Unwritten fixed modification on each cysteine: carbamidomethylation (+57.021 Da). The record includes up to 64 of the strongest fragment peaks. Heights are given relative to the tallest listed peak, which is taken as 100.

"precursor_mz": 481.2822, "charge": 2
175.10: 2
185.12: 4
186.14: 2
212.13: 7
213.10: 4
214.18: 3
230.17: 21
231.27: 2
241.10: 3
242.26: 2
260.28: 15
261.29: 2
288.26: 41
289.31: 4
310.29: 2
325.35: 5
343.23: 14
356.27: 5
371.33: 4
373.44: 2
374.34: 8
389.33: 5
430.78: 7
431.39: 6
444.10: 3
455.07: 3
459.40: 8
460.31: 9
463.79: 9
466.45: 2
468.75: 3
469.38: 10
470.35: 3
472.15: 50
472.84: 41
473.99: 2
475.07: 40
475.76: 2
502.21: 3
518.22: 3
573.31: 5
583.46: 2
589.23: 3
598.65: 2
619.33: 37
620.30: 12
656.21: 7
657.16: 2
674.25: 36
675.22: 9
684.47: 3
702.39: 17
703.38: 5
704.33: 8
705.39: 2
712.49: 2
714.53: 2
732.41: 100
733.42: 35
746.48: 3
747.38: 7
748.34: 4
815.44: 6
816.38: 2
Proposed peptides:
1) TKITEELK: 99%
Chemical formula: C42H76N10O15
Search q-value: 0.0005
Source protein: 14-3-3 protein zeta (CGI_10014966, K1P9N7)
Order not fixed by the main ion series: none
Annotated peaks:
m/z 732.41: y6+
m/z 472.15: prec-H2O++
m/z 619.33: y5+
m/z 733.42: y6+ 13C
m/z 230.17: b2+
m/z 702.39: b6+
m/z 260.28: y2+
m/z 343.23: b3+
m/z 620.30: y5+ 13C
m/z 430.78: y7++
m/z 212.13: b2-H2O+
m/z 815.44: b7+
m/z 389.33: y3+
m/z 573.31: b5+
m/z 703.38: b6+ 13C
m/z 371.33: y3-H2O+
m/z 518.22: y4+
m/z 816.38: b7+ 13C

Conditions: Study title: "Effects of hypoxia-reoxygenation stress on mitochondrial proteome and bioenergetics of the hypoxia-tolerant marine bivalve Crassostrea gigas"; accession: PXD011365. The sample analysed here came from Magallana gigas. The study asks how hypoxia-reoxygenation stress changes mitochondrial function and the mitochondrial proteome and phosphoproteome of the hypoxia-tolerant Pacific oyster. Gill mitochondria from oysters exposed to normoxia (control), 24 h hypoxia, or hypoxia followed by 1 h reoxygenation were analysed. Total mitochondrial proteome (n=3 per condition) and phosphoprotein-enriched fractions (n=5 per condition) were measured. Recorded for this sample: material: gill mitochondria; extract: phosphoprotein-enriched mitochondrial proteins. Proteolysis: trypsin. Low-resolution MS/MS; allow 0.5 m/z on fragment masses.